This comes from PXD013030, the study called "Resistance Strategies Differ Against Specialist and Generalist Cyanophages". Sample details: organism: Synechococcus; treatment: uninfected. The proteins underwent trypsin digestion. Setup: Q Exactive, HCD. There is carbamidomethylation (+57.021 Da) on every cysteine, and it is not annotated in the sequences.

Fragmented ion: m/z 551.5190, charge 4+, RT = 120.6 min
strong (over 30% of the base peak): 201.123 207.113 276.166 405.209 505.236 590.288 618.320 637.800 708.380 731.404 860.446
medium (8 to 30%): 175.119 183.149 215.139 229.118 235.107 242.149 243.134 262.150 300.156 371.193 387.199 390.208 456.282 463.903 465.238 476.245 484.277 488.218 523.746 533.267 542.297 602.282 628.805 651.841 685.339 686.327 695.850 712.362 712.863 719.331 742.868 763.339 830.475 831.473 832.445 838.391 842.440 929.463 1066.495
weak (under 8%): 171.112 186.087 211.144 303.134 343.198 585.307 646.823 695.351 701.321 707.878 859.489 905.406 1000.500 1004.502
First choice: DLEAHGCLAVHAPLEGGAETR, near certain
PTMs: only the fixed ones
Calculated mass: 2202.0488 Da
Error: -0.8 ppm
Matched intensity: 36%
Backbone bonds with an ion: 12 of 20
Neutral mass: 2202.047 Da
Order not fixed by the main ion series: D1-L2, E3-V10
Interpreted peaks:
ion	m/z
y1	175.12
y2	276.17
y3	405.21
y4	476.25
y5	533.27
y6	590.29
y7	719.33
y9	929.46
y9²⁺	465.24
y10	1000.50
b2	229.12
b10	1066.50
b11²⁺	602.28
b12²⁺	637.80
b13²⁺	686.33
b14²⁺	742.87
y3-H2O	387.20
y7-H2O	701.32
b6-H2O²⁺	303.13
a2	201.12
int GGA	186.09
int LEG	300.16
Probable co-eluting peptide: AGIELLDQSR/2 at m/z 551.30, with b3 242.15, y2 262.15, b4 371.19, y3 390.21, b5 484.28, y4 505.24, y5 618.32, y6 731.40, y7 860.45